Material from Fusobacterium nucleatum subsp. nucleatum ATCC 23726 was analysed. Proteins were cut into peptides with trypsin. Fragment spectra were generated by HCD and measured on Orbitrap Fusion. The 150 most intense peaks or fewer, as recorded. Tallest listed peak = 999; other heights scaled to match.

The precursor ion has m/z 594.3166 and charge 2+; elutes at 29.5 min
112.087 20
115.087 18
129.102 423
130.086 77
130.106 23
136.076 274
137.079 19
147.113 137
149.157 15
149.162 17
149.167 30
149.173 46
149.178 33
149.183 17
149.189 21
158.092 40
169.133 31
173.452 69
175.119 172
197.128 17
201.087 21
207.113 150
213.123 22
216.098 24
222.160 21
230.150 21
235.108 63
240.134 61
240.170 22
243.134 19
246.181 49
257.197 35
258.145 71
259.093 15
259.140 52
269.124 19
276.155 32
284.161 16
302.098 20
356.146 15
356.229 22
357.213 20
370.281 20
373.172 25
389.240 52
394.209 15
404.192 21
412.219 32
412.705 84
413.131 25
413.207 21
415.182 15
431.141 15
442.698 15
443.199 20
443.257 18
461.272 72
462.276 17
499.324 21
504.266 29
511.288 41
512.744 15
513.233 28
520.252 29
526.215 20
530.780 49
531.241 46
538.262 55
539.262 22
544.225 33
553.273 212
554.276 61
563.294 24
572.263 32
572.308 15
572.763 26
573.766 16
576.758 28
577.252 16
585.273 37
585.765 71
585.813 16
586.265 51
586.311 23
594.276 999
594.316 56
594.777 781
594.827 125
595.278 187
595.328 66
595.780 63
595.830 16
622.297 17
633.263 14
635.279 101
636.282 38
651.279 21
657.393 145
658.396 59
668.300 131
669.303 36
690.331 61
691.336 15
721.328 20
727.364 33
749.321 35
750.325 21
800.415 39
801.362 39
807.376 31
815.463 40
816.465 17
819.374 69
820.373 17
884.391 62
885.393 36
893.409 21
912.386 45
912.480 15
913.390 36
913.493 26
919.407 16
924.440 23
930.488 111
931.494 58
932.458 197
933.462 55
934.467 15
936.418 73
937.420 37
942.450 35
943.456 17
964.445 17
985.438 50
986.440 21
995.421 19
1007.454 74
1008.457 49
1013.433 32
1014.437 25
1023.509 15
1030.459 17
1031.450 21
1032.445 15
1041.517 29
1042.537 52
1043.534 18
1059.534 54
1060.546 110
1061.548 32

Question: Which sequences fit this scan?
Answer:
1. KEDGTPVSQVK - 99%

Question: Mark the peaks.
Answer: 129.102 [y1-H2O], 130.086 [y1-NH3], 130.106 [y1-H2O 13C], 147.113 [y1], 230.150 [a2], 240.134 [b2-H2O], 246.181 [y2], 258.145 [b2], 284.161 [int(PVS)], 302.098 [int(EDG)], 356.146 [b3-NH3], 356.229 [y3-H2O], 357.213 [y3-NH3], 373.172 [b3], 412.219 [int(PVSQ)], 443.257 [y4-H2O], 461.272 [y4], 462.276 [y4 13C], 511.288 [int(PVSQV)], 513.233 [b5-H2O], 531.241 [b5], 594.316 [prec++], 657.393 [y6], 658.396 [y6 13C], 727.364 [b7], 815.463 [y8], 816.465 [y8 13C], 912.480 [y9-H2O], 924.440 [b9-H2O], 930.488 [y9], 931.494 [y9 13C], 942.450 [b9], 943.456 [b9 13C], 1023.509 [b10-H2O], 1041.517 [b10], 1059.534 [y10]

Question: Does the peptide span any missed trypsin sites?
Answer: Cleavage did not occur after K1; the total is 1.

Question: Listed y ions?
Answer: y1, y2, y4, y6, y8, y9 and y10.

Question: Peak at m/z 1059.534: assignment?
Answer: The ion at m/z 1059.534 is y10, corresponding to the last 10 residues (EDGTPVSQVK), charge 1+.